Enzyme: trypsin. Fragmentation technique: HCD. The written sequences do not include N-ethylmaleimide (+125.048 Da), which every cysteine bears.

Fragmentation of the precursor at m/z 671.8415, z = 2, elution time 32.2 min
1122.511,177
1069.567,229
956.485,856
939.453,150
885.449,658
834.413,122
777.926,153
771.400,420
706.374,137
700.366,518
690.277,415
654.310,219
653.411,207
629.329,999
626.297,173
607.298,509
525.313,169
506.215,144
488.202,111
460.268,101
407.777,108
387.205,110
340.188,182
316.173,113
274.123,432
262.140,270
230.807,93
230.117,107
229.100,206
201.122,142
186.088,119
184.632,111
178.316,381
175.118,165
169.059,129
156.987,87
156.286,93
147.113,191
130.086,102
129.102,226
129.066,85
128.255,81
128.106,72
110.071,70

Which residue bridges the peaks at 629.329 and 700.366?
The distance between the peaks is 71.037, which fits the residue mass of alanine (A), 71.037.

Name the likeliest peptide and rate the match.
AAMLANAAPQEQK (almost certain, 99%)

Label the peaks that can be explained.
629.33 = y5, 956.49 = y9, 885.45 = y8, 700.37 = y6, 274.12 = b3, 771.40 = y7, 1069.57 = y10, 129.10 = y1-H2O, 147.11 = y1, 626.30 = b7-NH3, 186.09 = int AN, 316.17 = int AML, 387.21 = b4, 130.09 = y1-NH3